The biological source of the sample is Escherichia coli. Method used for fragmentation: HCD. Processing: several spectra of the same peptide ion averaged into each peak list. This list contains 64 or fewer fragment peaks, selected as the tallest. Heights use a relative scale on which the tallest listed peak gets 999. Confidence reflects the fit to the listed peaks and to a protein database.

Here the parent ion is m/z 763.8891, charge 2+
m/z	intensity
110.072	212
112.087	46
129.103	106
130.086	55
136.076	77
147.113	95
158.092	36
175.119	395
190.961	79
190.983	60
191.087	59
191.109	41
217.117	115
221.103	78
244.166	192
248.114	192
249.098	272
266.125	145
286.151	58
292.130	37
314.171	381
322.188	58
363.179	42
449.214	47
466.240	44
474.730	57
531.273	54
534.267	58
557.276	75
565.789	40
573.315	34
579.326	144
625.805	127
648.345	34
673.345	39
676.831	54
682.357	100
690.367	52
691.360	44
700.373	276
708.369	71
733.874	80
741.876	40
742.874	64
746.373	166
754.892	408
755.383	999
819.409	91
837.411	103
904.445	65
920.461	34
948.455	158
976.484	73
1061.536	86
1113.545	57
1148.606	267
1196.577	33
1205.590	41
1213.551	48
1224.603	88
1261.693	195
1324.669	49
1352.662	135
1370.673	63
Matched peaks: 110.072: immonium H; 112.087: immonium R-17; 136.076: immonium Y; 158.092: y1-17; 175.119: y1; 286.151: y2-17; 292.130: internal-YQ; 449.214: y3-17; 466.240: y3; 474.730: b8^2; 531.273: b9^2; 534.267: b5; 557.276: y8-17^2; 565.789: y8^2; 579.326: y4; 673.345: b6-17; 676.831: b11^2; 690.367: b6; 691.360: b6 isotope; 708.369: y5; 754.892: p-18^2; 755.383: p-17^2; 819.409: b7; 837.411: y6; 920.461: a8; 948.455: b8; 976.484: y7-17; 1061.536: b9; 1113.545: y8-17; 1224.603: b10; 1324.669: a11; 1352.662: b11
Best hit: E[-18.0106]VSVHREEIYQR (confident)
Mods: cyclisation to pyroglutamate on E1
Chemical formula: C66H103N21O21
Share of listed intensity explained: 52%
Source protein: Carbon storage regulator (csrA, P69913)
Protein positions: 39-50
Order not fixed by the main ion series: E1-V4